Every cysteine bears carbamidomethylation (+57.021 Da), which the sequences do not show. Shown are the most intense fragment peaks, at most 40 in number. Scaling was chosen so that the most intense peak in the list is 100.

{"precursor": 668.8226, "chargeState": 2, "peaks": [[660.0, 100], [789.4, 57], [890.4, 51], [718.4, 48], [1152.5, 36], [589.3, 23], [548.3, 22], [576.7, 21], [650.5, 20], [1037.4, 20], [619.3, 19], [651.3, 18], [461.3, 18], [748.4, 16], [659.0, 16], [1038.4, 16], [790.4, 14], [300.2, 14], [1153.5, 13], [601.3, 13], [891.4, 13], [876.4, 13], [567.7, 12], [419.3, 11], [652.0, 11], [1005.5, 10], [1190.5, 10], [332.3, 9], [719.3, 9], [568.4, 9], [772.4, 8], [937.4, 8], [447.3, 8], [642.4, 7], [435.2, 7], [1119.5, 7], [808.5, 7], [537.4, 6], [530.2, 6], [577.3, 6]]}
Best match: AIDFTAEQENAK 99%
Elemental formula: C57H89N15O22 | Calculated monoisotopic mass: 1335.6307 Da | Explained intensity: 83% | Backbone bonds with an ion: 10 of 11 | Protein's organism: Magallana gigas
Marked peaks: b(3) (300.2), y(3) (332.3), a(4) (419.3), b(4) (447.3), y(4) (461.3), b(5)-H2O (530.2), b(5) (548.3), y(10)++ (576.7), y(5) (589.3), b(6)-H2O (601.3), b(6) (619.3), prec-H2O++ (660.0), y(6) (718.4), y(6) iso1 (719.3), b(7) (748.4), y(7)-NH3 (772.4), y(7) (789.4), y(7) iso1 (790.4), b(8) (876.4), y(8) (890.4), y(8) iso1 (891.4), b(9) (1005.5), y(9) (1037.4), y(9) iso1 (1038.4), b(10) (1119.5), y(10) (1152.5), y(10) iso1 (1153.5), b(11) (1190.5)

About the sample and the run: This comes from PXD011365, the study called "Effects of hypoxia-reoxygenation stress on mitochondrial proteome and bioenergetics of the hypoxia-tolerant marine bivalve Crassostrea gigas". Species: Magallana gigas. The sample: material: gill mitochondria; extract: phosphoprotein-enriched mitochondrial proteins. Protease: trypsin. MS2 resolution: low (0.5 m/z tolerance).